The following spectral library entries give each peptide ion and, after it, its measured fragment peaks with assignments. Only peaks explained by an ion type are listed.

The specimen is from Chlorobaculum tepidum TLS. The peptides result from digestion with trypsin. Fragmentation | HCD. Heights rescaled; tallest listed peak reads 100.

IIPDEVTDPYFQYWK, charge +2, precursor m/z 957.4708
- 199.180|26.9 <a2>
- 314.135|9.3 <TDP internal>
- 333.192|13.6 <y2>
- 342.129|93.7 <PDE internal>
- 344.144|9.6 <DEV internal>
- 408.190|7.9 <PYF internal>
- 413.203|15.9 <VTDP internal>
- 439.200|10.9 <YFQ internal>
- 441.198|19.3 <PDEV internal>
- 496.256|18.5 <y3>
- 536.250|16.9 <PYFQ internal>
- 607.289|13.7 <y4-NH3>
- 624.314|12.7 <y4>
- 657.275|15.5 <PDEVTD internal>
- 699.315|21.8 <PYFQY internal>
- 771.381|16.2 <y5>
- 1031.499|100.0 <y7>
- 1146.525|16.2 <y8>
- 1247.575|38.9 <y9>
- 1590.703|7.6 <y12>
Probability: 0.99

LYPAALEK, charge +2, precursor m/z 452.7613
- 185.128|7.0 <AL internal>
- 233.129|6.2 <YP-CO internal>
- 240.134|62.6 <PAA internal>
- 243.134|3.3 <LE internal>
- 249.160|87.4 <a2>
- 256.165|3.5 <AAL internal>
- 258.145|10.5 <y2-H2O>
- 261.124|3.3 <YP internal>
- 276.156|12.6 <y2>
- 277.155|8.8 <b2>
- 314.687|38.4 <y6²⁺>
- 353.219|24.1 <PAAL internal>
- 385.209|2.8 <AALE internal>
- 389.240|14.6 <y3>
- 396.223|2.8 <y7²⁺>
- 460.277|26.3 <y4>
- 482.261|18.7 <PAALE internal>
- 531.315|30.6 <y5>
- 610.357|3.3 <y6-H2O>
- 628.367|100.0 <y6>
Probability: 0.99